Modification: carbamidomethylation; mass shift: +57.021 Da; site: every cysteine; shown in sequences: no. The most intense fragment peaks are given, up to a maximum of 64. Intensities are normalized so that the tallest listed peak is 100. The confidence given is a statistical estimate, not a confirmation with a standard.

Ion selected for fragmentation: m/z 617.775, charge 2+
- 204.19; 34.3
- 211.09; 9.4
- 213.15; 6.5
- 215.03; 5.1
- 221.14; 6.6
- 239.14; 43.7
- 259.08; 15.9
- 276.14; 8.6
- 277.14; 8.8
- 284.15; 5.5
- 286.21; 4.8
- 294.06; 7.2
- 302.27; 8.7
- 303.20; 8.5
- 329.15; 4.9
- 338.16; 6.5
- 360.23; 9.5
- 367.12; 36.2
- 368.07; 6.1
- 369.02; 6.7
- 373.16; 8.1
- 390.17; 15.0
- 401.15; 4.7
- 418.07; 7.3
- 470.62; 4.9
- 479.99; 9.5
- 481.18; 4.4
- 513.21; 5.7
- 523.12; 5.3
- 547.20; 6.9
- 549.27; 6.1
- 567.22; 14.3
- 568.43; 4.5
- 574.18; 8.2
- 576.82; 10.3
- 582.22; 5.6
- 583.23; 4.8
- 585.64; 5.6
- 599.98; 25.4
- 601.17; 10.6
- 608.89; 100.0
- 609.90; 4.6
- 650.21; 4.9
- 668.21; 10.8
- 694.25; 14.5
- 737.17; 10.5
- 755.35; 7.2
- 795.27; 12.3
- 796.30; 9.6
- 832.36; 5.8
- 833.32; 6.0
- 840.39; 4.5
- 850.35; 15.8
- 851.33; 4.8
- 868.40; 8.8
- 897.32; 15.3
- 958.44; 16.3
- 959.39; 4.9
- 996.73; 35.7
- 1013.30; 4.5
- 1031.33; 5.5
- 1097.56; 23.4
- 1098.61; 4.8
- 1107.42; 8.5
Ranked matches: {"EM(ox)YTFEDRK": "confident"}
Molecular formula: C53H79N13O19S
Theoretical neutral mass: 1233.5336 Da
Protein match: Histidine--tRNA ligase (hisS, O32039)
Organism: Bacillus subtilis
Order taken from the database: E1-M2, D7-K9
Marked peaks:
418.07  y3
547.20  y4
694.25  y5
795.27  y6
958.44  y7
479.99  y7^2
277.14  b2
286.21  y2-NH3
401.15  y3-NH3
259.08  b2-H2O
523.12  b4-H2O
513.21  a4
608.89  p-H2O^2
959.39  y7 iso1

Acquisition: Taxon: Bacillus subtilis subsp. subtilis NCIB 3610 = ATCC 6051 = DSM 10. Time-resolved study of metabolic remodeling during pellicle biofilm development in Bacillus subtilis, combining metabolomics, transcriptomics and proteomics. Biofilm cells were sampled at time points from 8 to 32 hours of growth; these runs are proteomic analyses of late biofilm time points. The sample: strain: NCIB 3610; material: pellicle biofilm cells; time: 32 h. enzyme=trypsin. How were the ions fragmented? By HCD. Low-resolution MS/MS; allow 0.5 m/z on fragment masses.